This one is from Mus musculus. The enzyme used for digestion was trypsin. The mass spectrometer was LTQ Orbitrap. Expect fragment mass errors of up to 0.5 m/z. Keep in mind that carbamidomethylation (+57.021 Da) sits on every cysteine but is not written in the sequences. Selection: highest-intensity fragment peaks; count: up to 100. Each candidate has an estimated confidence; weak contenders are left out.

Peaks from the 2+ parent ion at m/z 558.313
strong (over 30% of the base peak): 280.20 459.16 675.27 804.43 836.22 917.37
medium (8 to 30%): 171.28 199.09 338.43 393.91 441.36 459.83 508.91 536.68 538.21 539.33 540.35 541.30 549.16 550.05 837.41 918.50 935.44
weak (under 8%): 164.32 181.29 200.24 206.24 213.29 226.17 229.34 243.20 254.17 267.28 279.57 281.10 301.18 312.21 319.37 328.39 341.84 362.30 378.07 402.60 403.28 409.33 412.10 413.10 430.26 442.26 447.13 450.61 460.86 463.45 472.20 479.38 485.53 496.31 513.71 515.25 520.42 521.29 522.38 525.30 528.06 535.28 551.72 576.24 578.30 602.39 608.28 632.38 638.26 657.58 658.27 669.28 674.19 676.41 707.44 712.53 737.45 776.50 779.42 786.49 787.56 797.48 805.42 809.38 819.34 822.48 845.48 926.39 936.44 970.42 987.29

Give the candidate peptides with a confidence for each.
1. VVLEHEEVR(+6) (prob. 99%)

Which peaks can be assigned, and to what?
b2+ (199.09); y2+ (280.20); y5++ (338.43); y3+ (409.33); b4+ (441.36); b4+ isotope (442.26); y7++ (459.16); y8++ (508.91); y4+ (538.21); precursor-H2O++ (549.16); b5+ (578.30); y5-NH3+ (658.27); y5+ (675.27); y5+ isotope (676.41); b6+ (707.44); y6+ (804.43); y6+ isotope (805.42); b7+ (836.22); b7+ isotope (837.41); y7+ (917.37); y7+ isotope (918.50); b8+ (935.44); b8+ isotope (936.44)

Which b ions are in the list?
b2, b4, b5, b6, b7 and b8.

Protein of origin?
Coatomer subunit gamma-1 (Copg1, Q9QZE5), residues 480 to 488.

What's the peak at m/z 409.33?
The signal at m/z 409.33 is annotated y3+: the last 3 residues (EVR), charge 1+.

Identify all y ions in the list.
y2, y3, y4, y5, y6, y7 and y8.